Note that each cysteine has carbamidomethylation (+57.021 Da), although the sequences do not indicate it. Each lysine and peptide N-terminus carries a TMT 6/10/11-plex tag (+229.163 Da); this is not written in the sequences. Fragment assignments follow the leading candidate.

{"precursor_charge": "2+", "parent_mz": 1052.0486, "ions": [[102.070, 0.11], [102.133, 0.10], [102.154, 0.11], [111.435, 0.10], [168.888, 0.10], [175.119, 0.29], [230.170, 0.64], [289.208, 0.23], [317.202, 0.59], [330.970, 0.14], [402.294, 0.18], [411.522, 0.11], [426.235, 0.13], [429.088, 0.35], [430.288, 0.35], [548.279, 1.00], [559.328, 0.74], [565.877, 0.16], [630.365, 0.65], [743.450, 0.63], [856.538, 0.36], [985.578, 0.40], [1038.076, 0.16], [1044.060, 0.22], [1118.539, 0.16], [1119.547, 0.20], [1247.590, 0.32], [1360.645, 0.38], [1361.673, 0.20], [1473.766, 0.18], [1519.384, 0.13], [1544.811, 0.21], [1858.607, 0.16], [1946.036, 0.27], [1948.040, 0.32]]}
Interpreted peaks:
ion	m/z
y1 +R	175.12
y5	548.28
y13	1360.65
b1 +S	317.20
b2 +I	430.29
b3 +E	559.33
b4 +A	630.37
b5 +L	743.45
b6 +L	856.54
b7 +E	985.58
a1	289.21
a2	402.29
whole tag	230.17
Leading candidate: SIEALLEAGQAQDSQASR, probability 99%
Mods: only the fixed ones
Theoretical neutral mass: 2102.0807 Da
Precursor error: +0.9 ppm
Matched intensity: 62%
Bond coverage: 9 of 17
Observed mass: 2102.083 Da
Order not shown by the fragments: A8-D13, S14-S17

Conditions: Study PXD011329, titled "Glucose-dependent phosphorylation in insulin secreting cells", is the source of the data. The biological source of the sample is Rattus norvegicus. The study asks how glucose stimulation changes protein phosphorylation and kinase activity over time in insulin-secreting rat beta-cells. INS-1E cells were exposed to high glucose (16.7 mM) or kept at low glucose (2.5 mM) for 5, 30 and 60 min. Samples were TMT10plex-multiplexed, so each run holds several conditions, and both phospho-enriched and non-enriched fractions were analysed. The peptides come from proteins digested with trypsin. The spectra were recorded on LTQ Orbitrap Elite.